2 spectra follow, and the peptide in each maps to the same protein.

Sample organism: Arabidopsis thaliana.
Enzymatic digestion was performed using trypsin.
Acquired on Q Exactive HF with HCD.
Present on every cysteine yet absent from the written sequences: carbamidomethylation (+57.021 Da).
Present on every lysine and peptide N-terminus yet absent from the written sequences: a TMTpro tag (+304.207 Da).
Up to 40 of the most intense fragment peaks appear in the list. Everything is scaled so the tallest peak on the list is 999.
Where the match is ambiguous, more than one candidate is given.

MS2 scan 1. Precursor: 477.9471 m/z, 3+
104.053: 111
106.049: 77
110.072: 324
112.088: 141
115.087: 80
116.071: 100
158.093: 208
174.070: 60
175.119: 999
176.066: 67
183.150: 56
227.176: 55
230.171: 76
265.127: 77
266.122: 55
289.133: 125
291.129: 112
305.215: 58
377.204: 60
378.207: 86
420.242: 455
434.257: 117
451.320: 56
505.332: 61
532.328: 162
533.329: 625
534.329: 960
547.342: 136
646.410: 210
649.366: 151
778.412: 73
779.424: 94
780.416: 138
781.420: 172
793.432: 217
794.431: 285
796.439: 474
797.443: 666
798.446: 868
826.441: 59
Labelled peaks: y(1) +R (175.119), y(5) (649.366), b(1) +E (434.257), b(2) +L (547.342), b(3) +V (646.410), y(1)-NH3 (158.093), imm(H) (110.072), imm(R-NH3) (112.088), intact tag (305.215)
Rank 1: ELVHPIYTR
Estimated probability: 95%
Competing matches: none

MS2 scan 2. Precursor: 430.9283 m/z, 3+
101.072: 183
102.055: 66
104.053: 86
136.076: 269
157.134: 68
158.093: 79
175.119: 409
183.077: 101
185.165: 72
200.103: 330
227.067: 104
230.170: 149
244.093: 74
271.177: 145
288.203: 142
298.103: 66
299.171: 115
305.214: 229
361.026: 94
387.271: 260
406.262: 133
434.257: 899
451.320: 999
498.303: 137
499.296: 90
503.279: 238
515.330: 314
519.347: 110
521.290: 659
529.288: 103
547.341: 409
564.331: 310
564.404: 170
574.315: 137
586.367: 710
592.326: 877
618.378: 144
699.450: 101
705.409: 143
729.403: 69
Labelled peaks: y(1) +R (175.119), y(2) +I (288.203), y(3) +V (387.271), y(4) +Q (515.330), y(5) +A (586.367), y(6) +I (699.450), b(1) +E (434.257), b(2) +S (521.290), b(3) +A (592.326), b(4) +I (705.409), y(1)-NH3 (158.093), y(2)-NH3 (271.177), y(4)-NH3 (498.303), b(2)-H2O (503.279), b(3)-H2O (574.315), a(1) (406.262), a(3) (564.331), internal AQ (200.103), internal AQV (299.171), imm(Q) (101.072), imm(E) (102.055), intact tag (305.214)
Rank 1: ESAIAQVIR
Estimated probability: 99%
Competing matches: none

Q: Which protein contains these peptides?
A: F17A17.37 protein (ATHA2-1, Q9SFB1).

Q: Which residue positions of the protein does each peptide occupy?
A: ELVHPIYTR (184-192), ESAIAQVIR (263-271).

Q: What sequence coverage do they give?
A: They account for 18 of the protein's 365 residues (5%).